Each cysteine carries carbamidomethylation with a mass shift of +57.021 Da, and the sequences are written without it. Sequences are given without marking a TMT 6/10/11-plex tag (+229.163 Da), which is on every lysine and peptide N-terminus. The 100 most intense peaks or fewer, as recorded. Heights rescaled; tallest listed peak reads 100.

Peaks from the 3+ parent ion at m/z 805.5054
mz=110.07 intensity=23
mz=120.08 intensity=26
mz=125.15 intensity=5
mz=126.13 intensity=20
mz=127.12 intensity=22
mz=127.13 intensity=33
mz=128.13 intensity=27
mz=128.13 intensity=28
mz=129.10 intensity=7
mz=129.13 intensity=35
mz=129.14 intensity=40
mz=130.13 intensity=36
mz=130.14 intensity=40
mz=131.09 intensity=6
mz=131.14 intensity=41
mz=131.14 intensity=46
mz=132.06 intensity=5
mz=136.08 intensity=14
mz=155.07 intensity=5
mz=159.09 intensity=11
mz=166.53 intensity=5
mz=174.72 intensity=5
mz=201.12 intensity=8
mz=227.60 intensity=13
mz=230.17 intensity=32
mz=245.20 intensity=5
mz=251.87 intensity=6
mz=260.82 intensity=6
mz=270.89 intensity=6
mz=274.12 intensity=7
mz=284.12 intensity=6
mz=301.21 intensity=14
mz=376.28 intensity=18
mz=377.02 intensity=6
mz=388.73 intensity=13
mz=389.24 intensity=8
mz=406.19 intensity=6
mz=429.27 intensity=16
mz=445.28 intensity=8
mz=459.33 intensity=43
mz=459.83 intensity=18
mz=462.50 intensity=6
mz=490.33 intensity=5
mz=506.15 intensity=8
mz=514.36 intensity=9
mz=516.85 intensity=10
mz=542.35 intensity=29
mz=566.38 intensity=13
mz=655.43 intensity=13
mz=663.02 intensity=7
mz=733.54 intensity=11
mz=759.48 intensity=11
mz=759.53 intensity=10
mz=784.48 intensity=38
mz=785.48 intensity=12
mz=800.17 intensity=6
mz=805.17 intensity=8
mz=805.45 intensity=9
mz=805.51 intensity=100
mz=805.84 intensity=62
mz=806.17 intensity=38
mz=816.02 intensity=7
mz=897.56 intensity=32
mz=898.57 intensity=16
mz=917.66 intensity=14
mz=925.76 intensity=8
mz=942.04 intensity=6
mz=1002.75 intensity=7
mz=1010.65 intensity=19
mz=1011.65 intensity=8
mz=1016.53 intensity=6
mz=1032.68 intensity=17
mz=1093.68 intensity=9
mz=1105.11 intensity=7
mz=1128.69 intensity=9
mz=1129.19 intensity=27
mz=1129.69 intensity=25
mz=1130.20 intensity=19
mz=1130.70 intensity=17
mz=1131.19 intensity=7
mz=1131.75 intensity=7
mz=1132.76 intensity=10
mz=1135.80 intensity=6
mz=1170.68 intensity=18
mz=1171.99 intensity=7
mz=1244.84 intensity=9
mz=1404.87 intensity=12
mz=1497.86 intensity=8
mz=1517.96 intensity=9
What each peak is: 126.13 reporter ion; 127.12 reporter ion; 127.13 reporter ion; 128.13 reporter ion; 128.13 reporter ion; 129.13 reporter ion; 129.14 reporter ion; 130.13 reporter ion; 130.14 reporter ion; 131.14 reporter ion; 131.14 reporter ion; 230.17 cleaved tag; 274.12 int LC; 301.21 b1; 376.28 y1; 429.27 b2; 459.33 y4 2+; 459.83 y4 2+ 13C; 514.36 a3; 516.85 y5 2+; 542.35 b3; 566.38 y6 2+; 655.43 b4; 733.54 y2; 759.48 y9 2+; 784.48 b5; 785.48 b5 13C; 805.51 prec 3+; 805.84 prec 3+ 13C; 806.17 prec 3+ 13C2; 816.02 y10 2+; 897.56 b6; 898.57 b6 13C; 917.66 y4; 1010.65 b7; 1011.65 b7 13C; 1032.68 y5; 1131.75 y6; 1132.76 y6 13C; 1170.68 b8; 1244.84 y7; 1404.87 y8; 1497.86 b11; 1517.96 y9
Hits:
#1 AQIIELLCIVDALKK: very strong, 99%
Elemental formula: C102[13C]12H199N22[15N]3O28S
Calculated mass: 2413.4951 Da
Error: -0.3 ppm
Matched intensity: 71%
Bond coverage: 13 of 14
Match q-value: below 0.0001
Taxon: Mus musculus

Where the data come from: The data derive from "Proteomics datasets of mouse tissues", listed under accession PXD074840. The origin of the sample is Mus musculus. The protein sample was treated with trypsin for digestion. Which instrument and fragmentation? Orbitrap Exploris 240 and HCD.